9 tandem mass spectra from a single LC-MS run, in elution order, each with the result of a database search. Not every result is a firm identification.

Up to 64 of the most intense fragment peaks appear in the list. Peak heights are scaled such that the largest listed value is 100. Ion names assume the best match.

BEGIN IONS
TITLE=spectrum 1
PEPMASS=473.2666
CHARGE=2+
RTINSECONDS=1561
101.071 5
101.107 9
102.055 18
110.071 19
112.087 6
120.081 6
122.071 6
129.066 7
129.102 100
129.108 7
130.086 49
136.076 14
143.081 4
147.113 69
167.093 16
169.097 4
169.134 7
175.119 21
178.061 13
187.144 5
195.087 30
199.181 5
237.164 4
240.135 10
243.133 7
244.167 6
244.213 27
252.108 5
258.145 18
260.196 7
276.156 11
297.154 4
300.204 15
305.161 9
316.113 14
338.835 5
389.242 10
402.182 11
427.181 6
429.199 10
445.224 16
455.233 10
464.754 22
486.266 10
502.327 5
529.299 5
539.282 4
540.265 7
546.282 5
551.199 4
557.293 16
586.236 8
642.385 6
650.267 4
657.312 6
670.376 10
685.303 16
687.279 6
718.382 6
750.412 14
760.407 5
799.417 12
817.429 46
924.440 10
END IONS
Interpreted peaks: a1 at 101.11, E immonium at 102.06, y1-H2O at 129.10, y1-NH3 at 130.09, y1 at 147.11, b2-NH3 at 169.10, y2-H2O at 258.15, y2 at 276.16, b3-H2O at 297.15, internal-GEE at 316.11, y3 at 389.24, b4-NH3 at 427.18, internal-GEEI at 429.20, precursor-NH3 2+ at 464.75, y4 at 502.33, a5 at 529.30, b5-H2O at 539.28, b5-NH3 at 540.27, b5 at 557.29, a6 at 642.39, b6 at 670.38, y6 at 760.41, b7 at 799.42, y7 at 817.43
Sequence: KGEEILEK (confidence 99%)
Mods: none | Error: +0.8 ppm | Bonds covered: 6 of 7
Likely also present: GHGYNGVIK (2+, m/z 472.75): b2 at 195.09, b3 at 252.11, y2 at 260.20, b6 at 586.24, b7 at 685.30, y7 at 750.41

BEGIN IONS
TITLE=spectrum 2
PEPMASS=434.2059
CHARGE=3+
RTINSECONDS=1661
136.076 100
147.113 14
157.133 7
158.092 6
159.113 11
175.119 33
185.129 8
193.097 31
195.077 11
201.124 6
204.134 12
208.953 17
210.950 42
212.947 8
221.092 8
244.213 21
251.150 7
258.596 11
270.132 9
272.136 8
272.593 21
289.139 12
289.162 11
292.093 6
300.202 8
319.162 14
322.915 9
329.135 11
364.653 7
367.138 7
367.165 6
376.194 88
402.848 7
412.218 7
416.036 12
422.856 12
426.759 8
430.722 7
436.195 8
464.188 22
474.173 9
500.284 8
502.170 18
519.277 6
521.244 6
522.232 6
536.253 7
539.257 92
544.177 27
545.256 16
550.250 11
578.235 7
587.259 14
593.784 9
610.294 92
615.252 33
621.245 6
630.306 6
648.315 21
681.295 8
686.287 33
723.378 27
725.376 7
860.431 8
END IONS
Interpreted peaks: Y immonium at 136.08, internal-LA-CO at 157.13, y1-NH3 at 158.09, y1 at 175.12, internal-LA at 185.13, b2-NH3 at 195.08, internal-HL at 251.15, y4 2+ at 270.13, y2-NH3 at 272.14, y2 at 289.16, internal-NDH at 367.14, y3 at 376.19, y7 2+ at 430.72, internal-PNDH at 464.19, y4-H2O at 521.24, y4-NH3 at 522.23, y9-H2O 2+ at 536.25, y4 at 539.26, y9 2+ at 545.26, b5 at 578.24, y10 2+ at 593.78, y5 at 610.29, y6 at 723.38, y7 at 860.43
Sequence: NPNDHLAYSNR (confidence 99%)
Mods: none | Error: +0.2 ppm | Bonds covered: 9 of 10

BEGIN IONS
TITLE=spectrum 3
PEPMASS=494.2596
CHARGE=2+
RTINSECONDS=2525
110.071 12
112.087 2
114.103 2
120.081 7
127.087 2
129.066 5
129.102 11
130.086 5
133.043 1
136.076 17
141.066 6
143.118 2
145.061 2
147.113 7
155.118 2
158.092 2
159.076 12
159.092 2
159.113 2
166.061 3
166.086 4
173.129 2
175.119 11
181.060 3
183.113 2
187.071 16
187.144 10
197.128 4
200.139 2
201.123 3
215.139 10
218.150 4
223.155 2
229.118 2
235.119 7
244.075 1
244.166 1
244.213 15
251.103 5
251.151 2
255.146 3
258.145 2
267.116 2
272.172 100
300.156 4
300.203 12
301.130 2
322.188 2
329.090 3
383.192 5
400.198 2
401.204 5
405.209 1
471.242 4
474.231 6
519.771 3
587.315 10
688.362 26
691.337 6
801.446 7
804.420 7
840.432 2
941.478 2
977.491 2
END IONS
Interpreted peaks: R-NH3 immonium at 112.09, y1-NH3 at 158.09, a2 at 159.08, internal-LS-CO at 173.13, y1 at 175.12, internal-LS-H2O at 183.11, b2 at 187.07, internal-IT-CO at 187.14, internal-IT-H2O at 197.13, internal-LS at 201.12, internal-IT at 215.14, y2-NH3 at 255.15, y2 at 272.17, b3 at 300.16, b4-H2O at 383.19, b4 at 401.20, y4 at 474.23, y5 at 587.32, y6 at 688.36, y7 at 801.45
Sequence: GEITLSDPR (confidence 99%)
Mods: none | Error: +1.4 ppm | Bonds covered: 6 of 8

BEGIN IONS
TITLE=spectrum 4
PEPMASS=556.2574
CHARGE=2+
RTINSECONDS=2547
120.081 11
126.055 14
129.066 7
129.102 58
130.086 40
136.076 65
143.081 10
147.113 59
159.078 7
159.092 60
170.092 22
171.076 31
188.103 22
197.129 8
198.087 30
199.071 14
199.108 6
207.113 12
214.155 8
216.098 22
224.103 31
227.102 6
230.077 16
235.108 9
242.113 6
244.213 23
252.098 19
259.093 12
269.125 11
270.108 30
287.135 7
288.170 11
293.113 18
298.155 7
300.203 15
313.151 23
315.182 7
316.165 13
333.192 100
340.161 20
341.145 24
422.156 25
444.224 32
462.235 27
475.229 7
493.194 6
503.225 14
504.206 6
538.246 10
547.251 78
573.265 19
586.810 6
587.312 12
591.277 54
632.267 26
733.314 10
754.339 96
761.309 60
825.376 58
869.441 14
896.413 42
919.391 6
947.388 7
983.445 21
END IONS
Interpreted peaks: y1-H2O at 129.10, y1-NH3 at 130.09, Y immonium at 136.08, internal-AA at 143.08, y1 at 147.11, internal-SA at 159.08, W immonium at 159.09, a2 at 188.10, b2-H2O at 198.09, b2-NH3 at 199.07, internal-AY-CO at 207.11, b2 at 216.10, internal-AY at 235.11, internal-EE at 259.09, b3-H2O at 269.13, b3-NH3 at 270.11, b3 at 287.14, internal-YE at 293.11, y2-H2O at 315.18, y2-NH3 at 316.17, y2 at 333.19, b4-H2O at 340.16, b4-NH3 at 341.15, internal-YEE at 422.16, y3-H2O at 444.22, y3 at 462.24, internal-AYEE at 493.19, b5-H2O at 503.23, b5-NH3 at 504.21, precursor-H2O 2+ at 547.25, y4-H2O at 573.27, y4 at 591.28, b6-H2O at 632.27, y5 at 754.34, b7-H2O at 761.31, y6 at 825.38, y7 at 896.41, b8-H2O at 947.39, y8 at 983.45
Sequence: QSAAYEEWK (confidence 99%)
Mods: none | Error: +1.9 ppm | Bonds covered: 8 of 8

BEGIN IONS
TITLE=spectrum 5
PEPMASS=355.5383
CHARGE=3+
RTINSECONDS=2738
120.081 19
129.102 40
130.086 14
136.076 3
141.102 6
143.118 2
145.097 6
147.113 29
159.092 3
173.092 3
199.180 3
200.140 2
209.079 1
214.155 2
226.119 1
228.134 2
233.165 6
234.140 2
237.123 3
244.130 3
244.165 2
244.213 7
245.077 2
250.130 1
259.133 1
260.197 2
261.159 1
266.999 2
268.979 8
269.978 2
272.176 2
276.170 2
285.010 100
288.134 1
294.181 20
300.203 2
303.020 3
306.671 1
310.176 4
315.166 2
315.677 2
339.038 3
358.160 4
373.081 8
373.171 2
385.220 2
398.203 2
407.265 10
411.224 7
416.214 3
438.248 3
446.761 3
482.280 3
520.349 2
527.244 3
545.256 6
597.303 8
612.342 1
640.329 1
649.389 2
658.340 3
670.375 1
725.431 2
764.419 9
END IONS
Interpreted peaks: F immonium at 120.08, y1-H2O at 129.10, y1-NH3 at 130.09, a2 at 145.10, y1 at 147.11, b2 at 173.09, y2-H2O at 276.17, y2 at 294.18, internal-AKD at 315.17, internal-DEL at 358.16, internal-KDE at 373.17, b4-H2O at 398.20, y3 at 407.27, b4 at 416.21, y7-NH3 2+ at 438.25, y7 2+ at 446.76, y8 2+ at 482.28, y4 at 520.35, b5-H2O at 527.24, b5 at 545.26, b6-H2O at 640.33, y5 at 649.39, b6 at 658.34, y6 at 764.42
Sequence: TAKDELLFK (confidence 99%)
Mods: none | Error: +1.6 ppm | Bonds covered: 8 of 8

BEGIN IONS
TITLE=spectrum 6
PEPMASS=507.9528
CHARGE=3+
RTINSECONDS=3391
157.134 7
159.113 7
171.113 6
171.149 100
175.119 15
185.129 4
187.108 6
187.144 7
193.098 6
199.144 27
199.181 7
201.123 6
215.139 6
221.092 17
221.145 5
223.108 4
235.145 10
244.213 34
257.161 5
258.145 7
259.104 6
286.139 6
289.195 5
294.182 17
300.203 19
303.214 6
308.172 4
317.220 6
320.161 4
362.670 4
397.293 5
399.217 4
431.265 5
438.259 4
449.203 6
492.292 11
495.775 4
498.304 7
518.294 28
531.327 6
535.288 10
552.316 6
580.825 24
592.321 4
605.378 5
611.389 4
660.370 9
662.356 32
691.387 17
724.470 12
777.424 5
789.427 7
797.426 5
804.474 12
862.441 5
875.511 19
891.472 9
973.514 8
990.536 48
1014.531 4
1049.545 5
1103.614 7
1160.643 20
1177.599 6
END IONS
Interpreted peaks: internal-AI-CO at 157.13, internal-GI at 171.11, a2 at 171.15, internal-AI at 185.13, internal-YG-CO at 193.10, b2 at 199.14, internal-YG at 221.09, y2-H2O at 257.16, y2-NH3 at 258.15, internal-GID at 286.14, internal-VYG at 320.16, y7 2+ at 438.26, internal-YGID at 449.20, y8 2+ at 495.78, y4 at 535.29, y9 2+ at 552.32, y10 2+ at 580.83, y11 2+ at 662.36, y5 at 691.39, y6 at 804.47, y7 at 875.51, y8-NH3 at 973.51, y8 at 990.54, y9 at 1103.61, y10 at 1160.64
Sequence: VVYGIDAIRPYQK (confidence 99%)
Mods: none | Error: +1.0 ppm | Bonds covered: 8 of 12

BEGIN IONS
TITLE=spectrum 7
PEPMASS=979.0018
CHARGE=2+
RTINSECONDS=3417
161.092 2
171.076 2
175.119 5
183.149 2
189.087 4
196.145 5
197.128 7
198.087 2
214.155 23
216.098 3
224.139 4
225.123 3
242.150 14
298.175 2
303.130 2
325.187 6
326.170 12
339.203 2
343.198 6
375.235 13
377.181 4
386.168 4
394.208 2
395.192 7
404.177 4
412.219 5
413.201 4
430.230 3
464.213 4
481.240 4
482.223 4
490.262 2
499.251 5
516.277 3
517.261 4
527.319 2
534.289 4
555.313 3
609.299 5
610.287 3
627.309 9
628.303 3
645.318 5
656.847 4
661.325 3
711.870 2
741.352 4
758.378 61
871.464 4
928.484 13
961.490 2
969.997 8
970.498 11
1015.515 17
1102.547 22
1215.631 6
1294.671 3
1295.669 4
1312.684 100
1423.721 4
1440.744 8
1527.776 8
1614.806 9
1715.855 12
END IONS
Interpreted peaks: internal-TS-CO at 161.09, internal-TS-H2O at 171.08, y1 at 175.12, internal-TS at 189.09, internal-SQ-H2O at 198.09, a2 at 214.16, internal-SQ at 216.10, b2-H2O at 224.14, b2-NH3 at 225.12, b2 at 242.15, internal-PLS at 298.18, internal-SSQ at 303.13, b3-H2O at 325.19, b3-NH3 at 326.17, internal-QPL at 339.20, b3 at 343.20, y3 at 375.24, internal-TSSQ at 404.18, b4-H2O at 412.22, b4-NH3 at 413.20, b4 at 430.23, y4 at 490.26, b5-H2O at 499.25, b5 at 517.26, internal-PLSSGL at 555.31, b6-H2O at 627.31, b6 at 645.32, y13 2+ at 656.85, y6 at 661.33, y14-H2O 2+ at 711.87, y7-NH3 at 741.35, y7 at 758.38, y8 at 871.46, y9 at 928.48, precursor-H2O 2+ at 970.00, precursor-NH3 2+ at 970.50, y10 at 1015.52, y11 at 1102.55, y12 at 1215.63, y13-H2O at 1294.67, y13-NH3 at 1295.67, y13 at 1312.68, y14-NH3 at 1423.72, y14 at 1440.74, y15 at 1527.78, y16 at 1614.81, y17 at 1715.86
Sequence: QITSSQPLSSGLPGNDSLR (confidence 99%)
Mods: none | Error: -1.1 ppm | Bonds covered: 15 of 18

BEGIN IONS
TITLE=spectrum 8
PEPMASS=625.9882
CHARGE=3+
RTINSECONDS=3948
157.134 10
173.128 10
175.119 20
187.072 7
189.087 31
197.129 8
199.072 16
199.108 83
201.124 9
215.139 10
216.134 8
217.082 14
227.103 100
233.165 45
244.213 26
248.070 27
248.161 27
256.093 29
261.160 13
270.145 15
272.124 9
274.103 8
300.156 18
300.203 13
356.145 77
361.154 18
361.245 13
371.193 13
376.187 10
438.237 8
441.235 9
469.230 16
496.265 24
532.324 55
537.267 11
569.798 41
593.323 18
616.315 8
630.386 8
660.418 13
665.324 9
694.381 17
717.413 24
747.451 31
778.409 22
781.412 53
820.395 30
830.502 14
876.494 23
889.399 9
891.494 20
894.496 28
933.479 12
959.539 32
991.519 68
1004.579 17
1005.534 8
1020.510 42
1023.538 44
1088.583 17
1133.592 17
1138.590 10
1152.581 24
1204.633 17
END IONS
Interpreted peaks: a2 at 189.09, b2-H2O at 199.07, b2 at 217.08, b3-H2O at 256.09, b3 at 274.10, y4 at 438.24, y8 at 820.40, y9 at 933.48, y10 at 1020.51, y11 at 1133.59, y12 at 1204.63
Sequence: DTGVDALAISIGTSHGAYK (confidence 90%)
Mods: none | Error: +2.9 ppm | Bonds covered: 8 of 18
Likely also present: SC[Carbamidomethyl]LLLQFQDK (2+, m/z 626.32): b2 at 248.07, b3 at 361.15, y4 at 537.27, y5 at 665.32, y6 at 778.41, y7 at 891.49, y8 at 1004.58

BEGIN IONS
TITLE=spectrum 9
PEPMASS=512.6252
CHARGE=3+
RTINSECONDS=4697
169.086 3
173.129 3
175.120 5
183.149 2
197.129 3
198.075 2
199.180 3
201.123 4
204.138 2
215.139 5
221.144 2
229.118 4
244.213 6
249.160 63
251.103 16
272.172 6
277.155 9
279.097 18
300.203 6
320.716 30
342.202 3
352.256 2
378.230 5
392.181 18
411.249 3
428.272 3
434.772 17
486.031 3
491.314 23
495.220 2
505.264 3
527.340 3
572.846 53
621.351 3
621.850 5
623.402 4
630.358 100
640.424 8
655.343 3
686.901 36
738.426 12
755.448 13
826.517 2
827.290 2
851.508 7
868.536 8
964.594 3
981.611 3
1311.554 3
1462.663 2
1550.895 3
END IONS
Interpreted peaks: y1 at 175.12, internal-LD-CO at 201.12, internal-LD at 229.12, a2 at 249.16, internal-DY-CO at 251.10, y2 at 272.17, b2 at 277.16, internal-DY at 279.10, y5 2+ at 320.72, internal-LID at 342.20, y6 2+ at 378.23, b3 at 392.18, y3-NH3 at 411.25, y3 at 428.27, y7 2+ at 434.77, y8 2+ at 491.31, internal-LDYL at 505.26, y4 at 527.34, y9 2+ at 572.85, y10-H2O 2+ at 621.35, y10-NH3 2+ at 621.85, y5-NH3 at 623.40, y10 2+ at 630.36, y5 at 640.42, y11 2+ at 686.90, y6-NH3 at 738.43, y6 at 755.45, y7-NH3 at 851.51, y7 at 868.54, y8-NH3 at 964.59, y8 at 981.61
Sequence: YLDYLIDIVRPR (confidence 50%); or YLDYIIDIVRPR (confidence 50%)
These differ only by I and L, which have the same mass.

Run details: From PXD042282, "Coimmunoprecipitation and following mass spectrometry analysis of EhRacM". Sample source (organism): Entamoeba histolytica HM-1:IMSS. Recorded for this sample: strain: HM-1:IMSS; material: trophozoites; genotype: HA-EhRacM overexpression; treatment: DSP crosslinking; medium: BIS medium; extract: anti-HA co-immunoprecipitation eluate. Proteins were digested with trypsin. Analysis was carried out on Orbitrap Fusion Lumos.